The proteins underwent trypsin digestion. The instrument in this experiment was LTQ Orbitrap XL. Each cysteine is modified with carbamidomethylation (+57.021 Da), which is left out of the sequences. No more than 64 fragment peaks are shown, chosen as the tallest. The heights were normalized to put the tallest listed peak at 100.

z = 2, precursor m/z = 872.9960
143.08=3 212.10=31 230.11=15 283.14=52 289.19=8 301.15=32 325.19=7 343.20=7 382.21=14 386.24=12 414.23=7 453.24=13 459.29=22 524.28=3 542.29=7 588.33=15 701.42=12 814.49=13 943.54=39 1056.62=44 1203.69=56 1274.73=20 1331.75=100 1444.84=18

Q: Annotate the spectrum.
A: 289.19 -> y3 +AAK, 459.29 -> y5 +GL, 588.33 -> y6 +E, 701.42 -> y7 +I, 814.49 -> y8 +L, 943.54 -> y9 +E, 1056.62 -> y10 +I, 1203.69 -> y11 +F, 1274.73 -> y12 +A, 1331.75 -> y13 +G, 1444.84 -> y14 +L, 143.08 -> b2 +AA, 230.11 -> b3 +S, 301.15 -> b4 +A, 414.23 -> b5 +L, 542.29 -> b7 +GA, 212.10 -> b3-H2O, 283.14 -> b4-H2O, 453.24 -> b6-H2O, 524.28 -> b7-H2O, 386.24 -> a5, 343.20 -> int ASAL

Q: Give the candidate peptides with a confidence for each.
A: AASALGAFIELIEGLAAK
Certainty: confident

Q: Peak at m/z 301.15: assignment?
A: The ion at m/z 301.15 is b4, corresponding to the first 4 residues (AASA), charge 1+.

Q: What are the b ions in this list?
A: b2, b3, b4, b5 and b7.

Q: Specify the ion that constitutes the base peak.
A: m/z 1331.75 is labelled y13, which refers to the last 13 residues (GAFIELIEGLAAK), charge 1+.

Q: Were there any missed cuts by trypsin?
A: Missed cleavages: none.